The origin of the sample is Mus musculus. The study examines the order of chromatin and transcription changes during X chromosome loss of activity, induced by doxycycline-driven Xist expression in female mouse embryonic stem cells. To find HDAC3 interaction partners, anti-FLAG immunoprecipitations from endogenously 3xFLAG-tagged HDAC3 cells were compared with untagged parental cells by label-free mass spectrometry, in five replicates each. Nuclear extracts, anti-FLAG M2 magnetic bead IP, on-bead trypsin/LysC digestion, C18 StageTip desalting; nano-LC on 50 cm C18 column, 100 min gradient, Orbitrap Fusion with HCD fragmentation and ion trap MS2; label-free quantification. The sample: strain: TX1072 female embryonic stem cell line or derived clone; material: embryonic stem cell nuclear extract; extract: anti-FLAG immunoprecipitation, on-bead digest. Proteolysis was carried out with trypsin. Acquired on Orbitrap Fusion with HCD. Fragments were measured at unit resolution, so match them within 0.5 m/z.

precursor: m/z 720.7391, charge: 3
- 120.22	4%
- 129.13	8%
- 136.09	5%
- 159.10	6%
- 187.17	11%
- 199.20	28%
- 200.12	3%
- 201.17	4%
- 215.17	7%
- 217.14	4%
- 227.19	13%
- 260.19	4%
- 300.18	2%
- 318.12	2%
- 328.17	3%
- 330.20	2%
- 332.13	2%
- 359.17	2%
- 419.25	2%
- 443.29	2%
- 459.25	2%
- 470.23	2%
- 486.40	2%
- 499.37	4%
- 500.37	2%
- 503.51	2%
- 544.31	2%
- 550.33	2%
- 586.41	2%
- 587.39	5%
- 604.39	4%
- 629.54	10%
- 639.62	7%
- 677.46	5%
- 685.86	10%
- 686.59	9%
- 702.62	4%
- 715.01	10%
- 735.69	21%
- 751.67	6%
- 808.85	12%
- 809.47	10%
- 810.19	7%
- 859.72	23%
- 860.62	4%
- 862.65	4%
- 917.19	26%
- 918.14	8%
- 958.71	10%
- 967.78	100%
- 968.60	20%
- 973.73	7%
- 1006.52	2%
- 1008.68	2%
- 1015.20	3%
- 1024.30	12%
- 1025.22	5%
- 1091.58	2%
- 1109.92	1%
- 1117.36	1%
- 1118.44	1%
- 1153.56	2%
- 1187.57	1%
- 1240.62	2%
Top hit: LLTDTFVLSQALRDTLTPR
Certainty: 0.99
Molecular formula: C96H162N26O30
Theoretical neutral mass: 2159.1950 Da
Neutral mass: 2159.195 Da
Stretches of unproven order: S9-D14, T15-L16, T17-R19
Peaks accounted for:
y3++	187.17
y5	587.39
y11++	629.54
y12++	685.86
y13++	735.69
y14++	808.85
y15++	859.72
y16++	917.19
y17++	967.78
y18++	1024.30
b2	227.19
b3	328.17
b4	443.29
b5	544.31
y17-H2O++	958.71
a2	199.20
a3	300.18
precursor-H2O+++	715.01
Imm-F	120.22